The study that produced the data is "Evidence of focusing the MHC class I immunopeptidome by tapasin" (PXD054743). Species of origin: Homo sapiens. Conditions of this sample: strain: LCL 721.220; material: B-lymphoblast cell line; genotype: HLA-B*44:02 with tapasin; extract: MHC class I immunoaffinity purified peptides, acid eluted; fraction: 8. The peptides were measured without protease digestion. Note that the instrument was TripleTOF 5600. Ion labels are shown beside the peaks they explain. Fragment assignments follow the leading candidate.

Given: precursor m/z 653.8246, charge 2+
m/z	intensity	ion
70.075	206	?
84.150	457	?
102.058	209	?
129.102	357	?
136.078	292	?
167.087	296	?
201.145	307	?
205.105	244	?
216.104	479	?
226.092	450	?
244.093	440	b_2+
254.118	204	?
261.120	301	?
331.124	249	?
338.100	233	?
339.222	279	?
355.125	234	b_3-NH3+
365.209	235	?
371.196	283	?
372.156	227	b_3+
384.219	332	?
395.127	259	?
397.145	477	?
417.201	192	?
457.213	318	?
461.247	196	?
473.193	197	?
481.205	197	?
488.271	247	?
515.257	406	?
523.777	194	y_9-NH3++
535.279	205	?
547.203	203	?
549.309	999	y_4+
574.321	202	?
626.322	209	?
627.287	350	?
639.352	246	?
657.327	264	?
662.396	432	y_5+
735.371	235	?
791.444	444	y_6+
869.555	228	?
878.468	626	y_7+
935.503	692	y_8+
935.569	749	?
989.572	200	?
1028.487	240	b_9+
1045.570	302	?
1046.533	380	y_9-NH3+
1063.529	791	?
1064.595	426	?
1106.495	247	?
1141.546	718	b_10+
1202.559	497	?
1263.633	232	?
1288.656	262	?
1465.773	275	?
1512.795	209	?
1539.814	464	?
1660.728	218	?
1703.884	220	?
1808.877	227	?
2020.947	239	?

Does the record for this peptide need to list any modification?
Negative.

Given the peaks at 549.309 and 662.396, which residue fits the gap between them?
A gap of 113.087 fits leucine or isoleucine (L/I), residue mass 113.084.

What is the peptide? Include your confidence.
NEQGSEINRIF
How sure: 0.99

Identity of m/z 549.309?
Identity of m/z 549.309: y_4+ - the last 4 residues (NRIF), charge 1+.

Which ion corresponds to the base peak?
The signal at m/z 549.309 is annotated y_4+: the last 4 residues (NRIF), charge 1+.

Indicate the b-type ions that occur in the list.
b2, b3, b9 and b10.